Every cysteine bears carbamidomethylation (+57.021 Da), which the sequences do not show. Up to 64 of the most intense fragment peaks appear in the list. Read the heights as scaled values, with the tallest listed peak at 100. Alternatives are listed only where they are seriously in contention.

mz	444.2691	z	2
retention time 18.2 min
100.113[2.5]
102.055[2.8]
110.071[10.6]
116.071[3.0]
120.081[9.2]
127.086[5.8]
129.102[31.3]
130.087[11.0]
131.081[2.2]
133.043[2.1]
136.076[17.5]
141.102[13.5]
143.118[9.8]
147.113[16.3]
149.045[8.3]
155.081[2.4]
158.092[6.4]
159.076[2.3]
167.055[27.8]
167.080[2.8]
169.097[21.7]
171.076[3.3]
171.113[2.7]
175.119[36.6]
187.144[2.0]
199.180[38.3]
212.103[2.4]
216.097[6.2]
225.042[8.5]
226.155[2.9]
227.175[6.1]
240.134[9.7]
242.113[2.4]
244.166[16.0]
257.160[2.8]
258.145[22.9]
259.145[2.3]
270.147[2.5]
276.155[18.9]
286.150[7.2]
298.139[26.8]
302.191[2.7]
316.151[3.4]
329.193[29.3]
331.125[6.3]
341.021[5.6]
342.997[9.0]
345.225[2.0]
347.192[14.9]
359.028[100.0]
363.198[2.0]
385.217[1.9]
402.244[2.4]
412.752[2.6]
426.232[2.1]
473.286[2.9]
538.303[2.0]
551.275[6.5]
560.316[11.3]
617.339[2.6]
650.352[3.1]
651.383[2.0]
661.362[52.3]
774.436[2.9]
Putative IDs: {"LITSAVQR": 0.99}
PTMs: none
Formula: C38H70N12O12
Precursor error: +0.0 ppm
Share of listed intensity explained: 29%
Backbone bonds with an ion: 6 of 7
Measured neutral mass: 886.524 Da
Assigned peaks: y1 = 175.12; y3 = 402.24; y4 = 473.29; y5 = 560.32; y6 = 661.36; y7 = 774.44; b2 = 227.18; y1-NH3 = 158.09; y2-NH3 = 286.15; y3-NH3 = 385.22; a2 = 199.18; internal-SAV-H2O = 240.13; internal-SAV = 258.15

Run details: The sample analysed here came from Phaeodactylum tricornutum. Sample conditions: strain: Pt1 CCMP2561; material: cells; time: 7 days. Proteins were subjected to digestion with trypsin. Mass spectrometer Q Exactive HF, fragmentation HCD.